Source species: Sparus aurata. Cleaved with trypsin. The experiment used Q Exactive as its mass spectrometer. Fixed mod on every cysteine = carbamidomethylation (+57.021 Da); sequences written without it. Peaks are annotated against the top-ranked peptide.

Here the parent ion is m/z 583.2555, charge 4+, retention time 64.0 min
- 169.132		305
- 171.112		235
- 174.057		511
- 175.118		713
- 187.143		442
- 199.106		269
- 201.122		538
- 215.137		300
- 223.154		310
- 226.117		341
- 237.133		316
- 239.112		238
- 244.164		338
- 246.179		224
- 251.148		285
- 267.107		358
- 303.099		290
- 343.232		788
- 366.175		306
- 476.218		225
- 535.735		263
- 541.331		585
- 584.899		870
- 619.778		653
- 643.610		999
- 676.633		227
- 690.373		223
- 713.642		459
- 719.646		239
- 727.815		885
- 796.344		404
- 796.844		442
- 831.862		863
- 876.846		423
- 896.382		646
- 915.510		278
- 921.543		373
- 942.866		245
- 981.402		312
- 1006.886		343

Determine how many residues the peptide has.
19 residues in total.

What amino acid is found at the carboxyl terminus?
R (arginine).

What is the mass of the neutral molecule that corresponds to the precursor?
2328.993 Da, i.e. (m/z − 1.00728) × 4.

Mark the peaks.
m/z 174.06: b1
m/z 175.12: y1
m/z 303.10: b2
m/z 366.18: internal EVH
m/z 619.78: y10++
m/z 643.61: y16+++
m/z 676.63: y17+++
m/z 719.65: y18+++
m/z 727.82: y12++
m/z 796.34: y13++
m/z 796.84: y13++ isotope
m/z 831.86: y14++
m/z 896.38: y15++
m/z 981.40: y8

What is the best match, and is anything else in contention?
{"(+42.01)-MEVHEAHSETRPTEGCFDR": "99%"}